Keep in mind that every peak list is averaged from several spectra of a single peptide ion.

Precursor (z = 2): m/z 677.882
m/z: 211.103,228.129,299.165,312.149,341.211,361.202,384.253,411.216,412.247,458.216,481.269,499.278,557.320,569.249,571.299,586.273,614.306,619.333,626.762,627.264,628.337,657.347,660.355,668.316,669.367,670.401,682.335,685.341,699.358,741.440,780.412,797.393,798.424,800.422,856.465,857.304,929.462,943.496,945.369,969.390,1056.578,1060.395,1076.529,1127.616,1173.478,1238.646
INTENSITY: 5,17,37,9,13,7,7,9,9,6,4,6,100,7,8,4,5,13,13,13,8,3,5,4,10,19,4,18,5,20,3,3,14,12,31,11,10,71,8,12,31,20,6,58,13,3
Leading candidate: VQALSDAIPVDVK, secure, 99%
Ions assigned: 361.202 is y3 | 557.320 is y5 | 670.401 is y6 | 741.440 is y7 | 856.465 is y8 | 943.496 is y9 | 1056.578 is y10 | 1127.616 is y11 | 628.337 is y12(2+) | 228.129 is b2 | 299.165 is b3 | 412.247 is b4 | 499.278 is b5 | 614.306 is b6 | 685.341 is b7 | 798.424 is b8 | 1238.646 is y12-17 | 619.333 is y12-18(2+) | 211.103 is b2-17 | 481.269 is b5-18 | 668.316 is b7-17 | 780.412 is b8-18 | 384.253 is a4 | 657.347 is a7 | 312.149 is int. PVD | 411.216 is int. PVDV

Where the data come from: This sample is of Zea mays origin. Fragmented by CID.